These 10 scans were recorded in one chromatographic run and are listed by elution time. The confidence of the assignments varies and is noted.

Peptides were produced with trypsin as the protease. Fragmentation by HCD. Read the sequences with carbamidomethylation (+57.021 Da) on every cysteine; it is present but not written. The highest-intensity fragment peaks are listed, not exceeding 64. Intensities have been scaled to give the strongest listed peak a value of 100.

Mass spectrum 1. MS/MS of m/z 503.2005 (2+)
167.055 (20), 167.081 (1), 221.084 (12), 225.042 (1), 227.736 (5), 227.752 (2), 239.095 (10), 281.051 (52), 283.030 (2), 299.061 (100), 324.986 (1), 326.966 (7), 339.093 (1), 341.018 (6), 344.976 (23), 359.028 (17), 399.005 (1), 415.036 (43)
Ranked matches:
  [Gln->pyro-Glu]-QMDTNNDGK - 60%
Peak labels: no assignments

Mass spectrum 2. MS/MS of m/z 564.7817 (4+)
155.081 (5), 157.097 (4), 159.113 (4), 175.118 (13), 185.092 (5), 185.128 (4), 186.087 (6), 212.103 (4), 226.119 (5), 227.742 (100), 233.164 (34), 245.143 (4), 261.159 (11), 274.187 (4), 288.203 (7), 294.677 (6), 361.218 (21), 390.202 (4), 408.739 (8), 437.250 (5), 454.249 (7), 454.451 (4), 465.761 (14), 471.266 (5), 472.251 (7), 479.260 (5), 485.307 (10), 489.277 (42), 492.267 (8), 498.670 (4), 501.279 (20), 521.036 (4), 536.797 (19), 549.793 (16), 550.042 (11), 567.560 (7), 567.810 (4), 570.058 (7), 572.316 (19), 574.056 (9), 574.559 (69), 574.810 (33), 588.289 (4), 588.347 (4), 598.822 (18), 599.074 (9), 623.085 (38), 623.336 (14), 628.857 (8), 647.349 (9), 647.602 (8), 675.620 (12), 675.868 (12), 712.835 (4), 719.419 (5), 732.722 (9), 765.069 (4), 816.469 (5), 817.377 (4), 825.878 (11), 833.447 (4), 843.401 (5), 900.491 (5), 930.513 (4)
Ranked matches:
  FIEAGQYNSHLYGTSVQSVR - 90%
Modifications: none | Mass error: +0.3 ppm | Intensity explained: 22% | Order not fixed by the main ion series: F1-I2, A4-Y12, G13-S15
Peak labels:
m/z 175.12: y1
m/z 233.16: a2
m/z 245.14: y4^2+
m/z 261.16: b2
m/z 274.19: y2
m/z 294.68: y5^2+
m/z 361.22: y3
m/z 390.20: b3
m/z 471.27: y4-H2O
m/z 472.25: y4-NH3
m/z 489.28: y4
m/z 588.35: y5
m/z 825.88: b15-H2O^2+
m/z 833.45: y8

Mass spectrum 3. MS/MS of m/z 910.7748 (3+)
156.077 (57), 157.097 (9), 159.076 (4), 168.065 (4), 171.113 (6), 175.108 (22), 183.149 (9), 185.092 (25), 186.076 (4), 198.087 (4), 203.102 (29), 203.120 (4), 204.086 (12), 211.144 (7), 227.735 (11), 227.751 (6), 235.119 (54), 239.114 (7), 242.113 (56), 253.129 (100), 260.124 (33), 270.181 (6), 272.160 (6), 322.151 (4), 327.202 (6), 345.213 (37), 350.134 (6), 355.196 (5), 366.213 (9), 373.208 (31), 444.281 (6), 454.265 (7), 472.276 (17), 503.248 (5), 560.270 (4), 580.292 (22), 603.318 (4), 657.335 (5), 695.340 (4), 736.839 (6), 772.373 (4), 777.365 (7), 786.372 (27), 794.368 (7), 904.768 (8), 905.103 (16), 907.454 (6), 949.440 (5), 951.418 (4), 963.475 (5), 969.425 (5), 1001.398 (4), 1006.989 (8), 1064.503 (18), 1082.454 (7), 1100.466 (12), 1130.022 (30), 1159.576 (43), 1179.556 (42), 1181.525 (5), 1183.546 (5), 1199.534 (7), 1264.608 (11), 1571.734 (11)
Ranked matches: no peptide assigned

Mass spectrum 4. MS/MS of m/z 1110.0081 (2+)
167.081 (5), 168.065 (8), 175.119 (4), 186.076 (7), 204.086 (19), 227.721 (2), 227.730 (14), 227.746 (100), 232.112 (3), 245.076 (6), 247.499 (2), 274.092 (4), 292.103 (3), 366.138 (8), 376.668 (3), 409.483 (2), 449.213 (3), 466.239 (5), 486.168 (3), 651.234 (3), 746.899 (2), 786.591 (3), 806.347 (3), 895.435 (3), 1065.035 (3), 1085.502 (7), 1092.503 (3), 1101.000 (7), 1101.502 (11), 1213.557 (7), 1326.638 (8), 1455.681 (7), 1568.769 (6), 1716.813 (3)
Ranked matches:
  QMDEFIEIQSSTGTWYQR - 90%
Modifications: none | Mass error: +0.7 ppm | Intensity explained: 26% | Order not fixed by the main ion series: Q1-F5, S10-W15, Y16-Q17
Peak labels:
m/z 175.12: y1
m/z 232.11: a2
m/z 449.21: y3-NH3
m/z 466.24: y3
m/z 486.17: b4-H2O
m/z 651.23: b5
m/z 1085.50: y9
m/z 1101.00: p-H2O^2+
m/z 1101.50: p-NH3^2+
m/z 1213.56: y10
m/z 1326.64: y11
m/z 1455.68: y12
m/z 1568.77: y13

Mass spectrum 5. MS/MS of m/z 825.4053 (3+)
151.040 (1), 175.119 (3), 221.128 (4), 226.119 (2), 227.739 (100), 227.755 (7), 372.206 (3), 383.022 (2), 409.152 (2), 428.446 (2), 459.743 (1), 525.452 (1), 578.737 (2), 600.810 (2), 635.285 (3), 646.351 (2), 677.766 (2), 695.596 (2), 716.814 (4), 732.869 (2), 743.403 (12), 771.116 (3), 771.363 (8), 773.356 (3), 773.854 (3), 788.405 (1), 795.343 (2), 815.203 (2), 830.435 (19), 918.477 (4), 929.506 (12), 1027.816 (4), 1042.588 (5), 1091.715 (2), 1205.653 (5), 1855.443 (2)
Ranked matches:
  TFCFTNEGQALYLVSPTEIQR - 90%
Modifications: only the fixed ones | Mass error: -0.3 ppm | Intensity explained: 28% | Order not fixed by the main ion series: T1-C3, F4-L11, T17-Q20
Peak labels:
m/z 175.12: y1
m/z 221.13: a2
m/z 372.21: y6^2+
m/z 409.15: b3
m/z 646.35: y5
m/z 743.40: y6
m/z 830.44: y7
m/z 929.51: y8
m/z 1042.59: y9
m/z 1205.65: y10

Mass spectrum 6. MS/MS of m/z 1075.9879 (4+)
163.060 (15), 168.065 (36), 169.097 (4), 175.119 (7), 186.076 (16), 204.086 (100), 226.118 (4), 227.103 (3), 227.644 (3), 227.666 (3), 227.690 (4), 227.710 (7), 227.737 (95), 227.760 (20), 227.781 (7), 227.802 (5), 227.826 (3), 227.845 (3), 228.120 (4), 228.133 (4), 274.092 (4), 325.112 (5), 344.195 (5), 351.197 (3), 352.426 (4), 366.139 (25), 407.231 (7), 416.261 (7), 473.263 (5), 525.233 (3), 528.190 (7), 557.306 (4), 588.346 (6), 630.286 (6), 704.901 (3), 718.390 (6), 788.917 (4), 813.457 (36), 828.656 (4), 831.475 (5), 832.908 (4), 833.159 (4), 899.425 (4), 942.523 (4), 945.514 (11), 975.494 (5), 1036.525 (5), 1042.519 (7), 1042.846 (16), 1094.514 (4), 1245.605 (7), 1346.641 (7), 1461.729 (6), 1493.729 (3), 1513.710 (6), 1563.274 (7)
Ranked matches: no confident match

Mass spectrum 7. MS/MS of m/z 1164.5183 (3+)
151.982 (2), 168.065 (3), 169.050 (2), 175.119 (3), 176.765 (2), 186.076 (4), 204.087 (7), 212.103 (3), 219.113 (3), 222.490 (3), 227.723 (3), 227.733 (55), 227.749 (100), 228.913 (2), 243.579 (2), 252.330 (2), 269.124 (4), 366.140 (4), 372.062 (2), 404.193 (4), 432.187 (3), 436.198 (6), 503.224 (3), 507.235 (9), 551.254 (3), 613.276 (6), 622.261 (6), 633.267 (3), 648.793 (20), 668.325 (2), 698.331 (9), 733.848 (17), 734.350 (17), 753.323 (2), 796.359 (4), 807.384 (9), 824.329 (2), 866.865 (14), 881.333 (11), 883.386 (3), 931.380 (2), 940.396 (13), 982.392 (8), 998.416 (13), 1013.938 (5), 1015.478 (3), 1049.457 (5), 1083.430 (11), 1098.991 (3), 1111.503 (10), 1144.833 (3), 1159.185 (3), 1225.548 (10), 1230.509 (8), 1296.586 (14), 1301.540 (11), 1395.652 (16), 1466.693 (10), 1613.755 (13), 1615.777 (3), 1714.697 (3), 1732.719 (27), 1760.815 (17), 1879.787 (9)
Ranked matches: unidentified

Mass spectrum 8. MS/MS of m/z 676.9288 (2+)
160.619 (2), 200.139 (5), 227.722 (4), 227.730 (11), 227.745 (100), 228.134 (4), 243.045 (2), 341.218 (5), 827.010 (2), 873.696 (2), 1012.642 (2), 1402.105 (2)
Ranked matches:
  NLLLAEVINIIK - 60%
Peak labels:
m/z 200.14: a2
m/z 228.13: b2
m/z 341.22: b3
m/z 1012.64: y9

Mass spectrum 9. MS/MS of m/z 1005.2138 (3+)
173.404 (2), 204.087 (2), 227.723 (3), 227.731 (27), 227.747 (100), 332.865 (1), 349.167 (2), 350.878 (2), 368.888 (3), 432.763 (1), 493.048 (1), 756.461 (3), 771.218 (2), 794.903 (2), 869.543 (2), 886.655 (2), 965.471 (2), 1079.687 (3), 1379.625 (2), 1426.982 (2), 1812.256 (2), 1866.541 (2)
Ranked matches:
  EQYEQILAFVQGTVAEGAPIIPISAQLK - 60%
Peak labels:
m/z 756.46: y7
m/z 869.54: y8
m/z 1079.69: y10

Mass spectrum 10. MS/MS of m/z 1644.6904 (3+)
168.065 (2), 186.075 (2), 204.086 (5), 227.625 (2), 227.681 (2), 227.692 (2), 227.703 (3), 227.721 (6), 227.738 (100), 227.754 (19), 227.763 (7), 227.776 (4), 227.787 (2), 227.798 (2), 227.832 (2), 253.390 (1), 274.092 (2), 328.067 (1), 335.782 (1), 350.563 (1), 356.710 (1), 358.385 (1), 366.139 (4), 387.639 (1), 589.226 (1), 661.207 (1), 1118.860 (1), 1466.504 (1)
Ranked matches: unidentified